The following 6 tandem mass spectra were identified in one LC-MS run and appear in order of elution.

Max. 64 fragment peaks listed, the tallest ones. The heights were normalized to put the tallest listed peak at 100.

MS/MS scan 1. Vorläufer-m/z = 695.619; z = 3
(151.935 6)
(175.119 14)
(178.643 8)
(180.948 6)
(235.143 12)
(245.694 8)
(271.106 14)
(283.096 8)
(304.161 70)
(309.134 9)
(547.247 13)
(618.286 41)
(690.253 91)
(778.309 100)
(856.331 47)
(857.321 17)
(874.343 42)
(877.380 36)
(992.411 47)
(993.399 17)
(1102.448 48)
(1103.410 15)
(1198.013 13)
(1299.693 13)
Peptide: [Acetyl]-M[Oxidation]PYEC[Carbamidomethyl]GPSLDVC[Carbamidomethyl]AQDER
P(correct): 90%
Other contenders: none
Monoisotopic mass: 2083.8285 Da | Intensity explained: 46% | Order not shown by the fragments: M1-L9, Q14-D15
Marked peaks:
y6	778.309
y2	304.161
y8	992.411
y5	618.286
y7	877.380
y1	175.119
y4	547.247

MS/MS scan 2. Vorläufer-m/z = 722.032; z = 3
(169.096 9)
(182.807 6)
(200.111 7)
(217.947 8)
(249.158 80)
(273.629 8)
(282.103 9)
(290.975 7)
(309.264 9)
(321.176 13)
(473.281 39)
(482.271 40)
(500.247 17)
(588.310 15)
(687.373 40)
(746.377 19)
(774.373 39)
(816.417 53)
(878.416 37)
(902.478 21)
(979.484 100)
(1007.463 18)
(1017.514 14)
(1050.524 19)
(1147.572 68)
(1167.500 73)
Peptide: RPLDYEKNPAYEVDVQAR via the M+1 peak
P(correct): 85%
Other contenders: something unlisted, probability 15%
Monoisotopic mass: 2162.0756 Da | Intensity explained: 62% | Order not shown by the fragments: R1-D4, Y5-E6, V15-R18
Marked peaks:
y8	979.484
y10	1147.572
y7	816.417
y6	687.373
b4	482.271
b6	774.373
y4	473.281
b7	902.478
y9	1050.524
a6	746.377
b8-NH3 2+	500.247
y5	588.310
internal PA	169.096

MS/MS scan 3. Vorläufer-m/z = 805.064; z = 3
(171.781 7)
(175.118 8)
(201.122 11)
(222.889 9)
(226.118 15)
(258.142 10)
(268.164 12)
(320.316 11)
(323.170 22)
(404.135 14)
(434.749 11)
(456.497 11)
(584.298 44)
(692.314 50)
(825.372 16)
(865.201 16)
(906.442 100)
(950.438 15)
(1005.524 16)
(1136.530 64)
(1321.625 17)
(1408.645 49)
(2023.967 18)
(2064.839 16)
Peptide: PSLSAQPGPAVSSGGDVTLQC[Carbamidomethyl]QTR
P(correct): 90%
Other contenders: none
Monoisotopic mass: 2412.1703 Da | Intensity explained: 63% | Order not shown by the fragments: P1-Q6, P7-V11, S13-D16, T18-L19, Q20-T23
Marked peaks:
y7	906.442
y5	692.314
b16	1408.645
b6	584.298
internal PGPA	323.170
y12	1321.625
b11	1005.524
internal QP	226.118
internal PAV	268.164
internal SL	201.122
internal AVS	258.142
y1	175.118

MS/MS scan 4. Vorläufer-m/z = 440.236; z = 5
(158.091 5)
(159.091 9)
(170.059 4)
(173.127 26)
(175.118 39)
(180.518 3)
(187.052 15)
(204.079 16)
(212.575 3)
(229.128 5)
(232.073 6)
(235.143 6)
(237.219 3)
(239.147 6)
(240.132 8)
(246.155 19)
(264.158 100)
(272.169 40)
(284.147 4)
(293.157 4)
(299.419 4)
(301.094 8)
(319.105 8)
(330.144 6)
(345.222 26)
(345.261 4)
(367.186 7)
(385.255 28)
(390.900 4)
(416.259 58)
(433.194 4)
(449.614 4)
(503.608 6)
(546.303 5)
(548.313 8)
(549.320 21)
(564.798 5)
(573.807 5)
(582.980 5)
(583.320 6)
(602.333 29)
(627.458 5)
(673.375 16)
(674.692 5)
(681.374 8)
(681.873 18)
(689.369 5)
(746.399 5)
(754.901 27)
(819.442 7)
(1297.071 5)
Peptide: C[Carbamidomethyl]ASLQKFGERAFKAWAVAR via the M+1 peak
P(correct): 90%
Other contenders: none
Monoisotopic mass: 2195.1422 Da | Intensity explained: 47% | Order not shown by the fragments: C1-A2, L4-Q5, G8-K13
Marked peaks:
y4	416.259
y1	175.118
y5	602.333
y13 2+	754.901
y3	345.222
y2	246.155
y12 2+ 13C	681.873
y6	673.375
a2	204.079
imm. W	159.091
y12 2+	681.374
b3-H2O	301.094
b3	319.105
y13 3+	503.608
b2	232.073
y2-NH3	229.128
y13-NH3 2+	746.399
y14 3+	546.303
y1-NH3	158.091
y5-NH3 2+	293.157

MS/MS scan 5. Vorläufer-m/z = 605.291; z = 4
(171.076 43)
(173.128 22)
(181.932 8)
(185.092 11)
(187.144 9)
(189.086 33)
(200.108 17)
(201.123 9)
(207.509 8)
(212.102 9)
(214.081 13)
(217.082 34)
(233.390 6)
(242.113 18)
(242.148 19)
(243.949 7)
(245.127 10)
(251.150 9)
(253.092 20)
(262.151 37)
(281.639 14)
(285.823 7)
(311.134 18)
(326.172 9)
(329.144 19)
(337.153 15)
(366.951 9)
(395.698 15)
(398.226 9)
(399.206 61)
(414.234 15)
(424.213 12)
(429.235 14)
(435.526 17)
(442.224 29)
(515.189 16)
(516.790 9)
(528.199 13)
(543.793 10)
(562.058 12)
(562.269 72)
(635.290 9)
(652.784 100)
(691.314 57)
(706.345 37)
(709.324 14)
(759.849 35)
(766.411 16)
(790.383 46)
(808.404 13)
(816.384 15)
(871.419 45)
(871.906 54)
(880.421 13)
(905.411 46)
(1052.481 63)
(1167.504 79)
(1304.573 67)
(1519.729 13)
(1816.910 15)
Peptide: TDPGSSIQLTIHDFDVEYHSR via the M+1 peak
P(correct): 90%
Other contenders: none
Monoisotopic mass: 2416.1295 Da | Intensity explained: 74% | Order not shown by the fragments: T1-D2, P3-I7, S20-R21
Marked peaks:
y10 2+	652.784
y9	1167.504
y4	562.269
y10	1304.573
y8	1052.481
y3	399.206
y5	691.314
y14-NH3 2+	871.906
y7	905.411
y6	790.383
y14-H2O 2+	871.419
y2	262.151
y12 2+	759.849
b2	217.082
a2	189.086
internal SI-CO	173.128
internal HD	253.092
internal PGSS	329.144
internal IQ	242.148
internal PGS	242.113
y10 3+	435.526
y3 2+	200.108
internal HDFD	515.189
y13 2+	816.384
y6 2+	395.698
y5-H2O 2+	337.153
y4 2+	281.639
y11 2+	709.324
y14 2+	880.421
y2-NH3	245.127
internal IH	251.150
internal SI	201.123

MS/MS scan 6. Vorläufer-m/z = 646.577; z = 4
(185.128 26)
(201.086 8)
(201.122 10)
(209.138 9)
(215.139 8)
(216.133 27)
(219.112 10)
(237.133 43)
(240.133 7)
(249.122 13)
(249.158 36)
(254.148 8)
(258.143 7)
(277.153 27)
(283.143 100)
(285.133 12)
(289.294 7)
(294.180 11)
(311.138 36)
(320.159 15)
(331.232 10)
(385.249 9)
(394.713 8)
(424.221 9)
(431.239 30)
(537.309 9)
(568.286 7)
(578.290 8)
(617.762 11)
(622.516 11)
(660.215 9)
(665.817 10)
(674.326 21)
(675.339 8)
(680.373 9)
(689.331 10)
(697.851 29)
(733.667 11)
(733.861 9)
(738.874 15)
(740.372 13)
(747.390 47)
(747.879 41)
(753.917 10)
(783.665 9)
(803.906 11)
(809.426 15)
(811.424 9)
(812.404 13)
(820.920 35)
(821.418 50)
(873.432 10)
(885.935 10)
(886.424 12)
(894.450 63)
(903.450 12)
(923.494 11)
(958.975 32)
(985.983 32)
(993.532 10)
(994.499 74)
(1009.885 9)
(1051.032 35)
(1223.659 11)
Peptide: TAFYLAEFFVNEARKNNHHFK
P(correct): 98%
Other contenders: none
Monoisotopic mass: 2582.2819 Da | Intensity explained: 60% | Order not shown by the fragments: T1-F3, E7-F8, N11-K15, N16-H18, F20-K21
Marked peaks:
internal FY-CO	283.143
y16 2+	994.499
b15 2+	894.450
y13 2+ 13C	821.418
y12 2+	747.390
internal FY	311.138
y13 2+	820.920
y17 2+	1051.032
y15 2+	958.975
y16-NH3 2+	985.983
y3	431.239
y11 2+	697.851
y2-NH3	277.153
internal LA	185.128
y12-NH3 2+	738.874
b3	320.159
y13-NH3 2+	812.404
internal HF	285.133
y2	294.180
y11-NH3 2+	689.331
internal AF	219.112
b15-NH3 2+	885.935
internal FYL	424.221
internal AE	201.086
b5-H2O	578.290

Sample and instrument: Organism: Homo sapiens. Experimental condition: material: urine; method: MStern blot, Q Exactive, 75 min gradient, DDA. The digesting enzyme was trypsin. Frag. method: HCD.